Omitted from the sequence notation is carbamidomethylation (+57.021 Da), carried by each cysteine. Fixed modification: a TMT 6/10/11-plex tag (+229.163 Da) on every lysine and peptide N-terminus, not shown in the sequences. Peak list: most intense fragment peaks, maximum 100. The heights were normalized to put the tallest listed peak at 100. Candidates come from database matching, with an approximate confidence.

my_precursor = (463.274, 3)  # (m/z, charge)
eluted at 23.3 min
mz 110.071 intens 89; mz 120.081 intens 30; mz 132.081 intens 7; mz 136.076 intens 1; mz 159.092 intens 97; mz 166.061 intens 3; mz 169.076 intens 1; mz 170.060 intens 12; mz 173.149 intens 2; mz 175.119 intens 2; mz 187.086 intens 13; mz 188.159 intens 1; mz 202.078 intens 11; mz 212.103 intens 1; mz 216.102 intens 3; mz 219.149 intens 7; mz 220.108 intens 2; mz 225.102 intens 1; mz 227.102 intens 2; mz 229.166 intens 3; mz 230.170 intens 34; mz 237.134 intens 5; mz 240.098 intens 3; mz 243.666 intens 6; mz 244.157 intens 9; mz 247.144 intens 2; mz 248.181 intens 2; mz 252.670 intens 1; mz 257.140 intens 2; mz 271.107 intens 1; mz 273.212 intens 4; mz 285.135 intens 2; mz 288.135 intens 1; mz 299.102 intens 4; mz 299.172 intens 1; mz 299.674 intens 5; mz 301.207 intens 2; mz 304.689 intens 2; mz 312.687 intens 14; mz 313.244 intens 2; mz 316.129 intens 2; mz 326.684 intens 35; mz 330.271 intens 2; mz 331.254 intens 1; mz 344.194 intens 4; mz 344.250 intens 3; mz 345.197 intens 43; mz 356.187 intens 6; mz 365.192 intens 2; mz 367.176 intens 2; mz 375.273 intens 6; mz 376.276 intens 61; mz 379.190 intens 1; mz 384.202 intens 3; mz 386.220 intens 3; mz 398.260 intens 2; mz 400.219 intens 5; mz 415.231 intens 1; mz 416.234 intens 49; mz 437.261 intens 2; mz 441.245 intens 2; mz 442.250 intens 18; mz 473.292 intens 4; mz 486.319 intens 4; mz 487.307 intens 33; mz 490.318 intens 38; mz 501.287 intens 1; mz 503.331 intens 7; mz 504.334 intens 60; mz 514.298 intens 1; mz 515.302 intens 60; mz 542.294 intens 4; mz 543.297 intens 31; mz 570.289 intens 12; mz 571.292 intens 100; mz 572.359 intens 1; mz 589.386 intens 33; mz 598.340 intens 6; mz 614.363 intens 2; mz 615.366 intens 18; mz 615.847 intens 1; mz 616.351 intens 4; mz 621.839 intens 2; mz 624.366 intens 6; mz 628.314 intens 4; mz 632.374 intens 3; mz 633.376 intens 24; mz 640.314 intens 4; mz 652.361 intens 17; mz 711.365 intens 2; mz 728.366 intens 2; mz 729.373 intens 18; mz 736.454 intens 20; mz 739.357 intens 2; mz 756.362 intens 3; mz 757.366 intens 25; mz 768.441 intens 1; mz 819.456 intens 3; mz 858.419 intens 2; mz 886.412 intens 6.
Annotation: 110.071 is Imm-H; 120.081 is Imm-F; 219.149 is int FV-CO; 230.170 is tag ion; 237.134 is int VH; 247.144 is int FV; 257.140 is int HF-CO; 273.212 is a1; 285.135 is int HF; 301.207 is b1; 326.684 is b4²⁺; 376.276 is y1; 384.202 is int VHF; 400.219 is b5²⁺; 416.234 is b2; 437.261 is y5²⁺; 473.292 is y2-NH3; 487.307 is a3; 490.318 is y2; 515.302 is b3; 572.359 is y3-NH3; 589.386 is y3; 624.366 is a4; 652.361 is b4; 736.454 is y4
Potential peptides:
  ADVHFVNK 99%
Mods: only the fixed ones
Backbone bonds with an ion: 7 of 7
Residues whose order the peaks leave open: none

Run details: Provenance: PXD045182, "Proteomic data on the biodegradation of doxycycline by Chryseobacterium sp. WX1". Species sampled: Chryseobacterium sp. P567. Sample details: strain: WX1; material: cells; time: 24 h; medium: doxycycline degradation medium. Protein digestion was performed with trypsin. Which instrument and fragmentation? Orbitrap Exploris 480 and HCD.